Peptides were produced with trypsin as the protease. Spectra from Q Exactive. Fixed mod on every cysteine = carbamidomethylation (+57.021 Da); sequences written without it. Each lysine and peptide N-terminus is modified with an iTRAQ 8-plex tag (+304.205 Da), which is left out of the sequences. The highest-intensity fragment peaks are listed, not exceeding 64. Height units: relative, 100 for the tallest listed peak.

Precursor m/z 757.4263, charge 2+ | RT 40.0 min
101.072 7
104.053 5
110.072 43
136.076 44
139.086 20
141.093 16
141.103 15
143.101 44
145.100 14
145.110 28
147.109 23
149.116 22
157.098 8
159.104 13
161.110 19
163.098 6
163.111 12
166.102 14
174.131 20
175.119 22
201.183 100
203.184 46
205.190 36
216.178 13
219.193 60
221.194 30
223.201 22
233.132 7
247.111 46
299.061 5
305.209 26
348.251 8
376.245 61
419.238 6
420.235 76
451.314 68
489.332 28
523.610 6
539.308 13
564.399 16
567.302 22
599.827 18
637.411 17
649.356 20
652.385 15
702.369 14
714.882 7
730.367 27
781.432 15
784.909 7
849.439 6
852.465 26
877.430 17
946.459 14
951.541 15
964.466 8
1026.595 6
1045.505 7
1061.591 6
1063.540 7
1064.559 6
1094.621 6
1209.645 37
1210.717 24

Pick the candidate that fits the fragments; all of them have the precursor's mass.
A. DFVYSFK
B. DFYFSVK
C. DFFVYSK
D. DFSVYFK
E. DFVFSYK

DFYFSVK, option B. b and y ions matched in the spectrum: 5 for A, 8 for B, 5 for C, 5 for D and 5 for E.

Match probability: 0.98
Peak labels: y1 at 451.314, y3 at 637.411, b1 at 420.235, b2 at 567.302, b3 at 730.367, b4 at 877.430, b5 at 964.466, b6 at 1063.540, b5-H2O at 946.459, a2 at 539.308, a3 at 702.369, a4 at 849.439, immonium Y at 136.076, tag ion at 305.209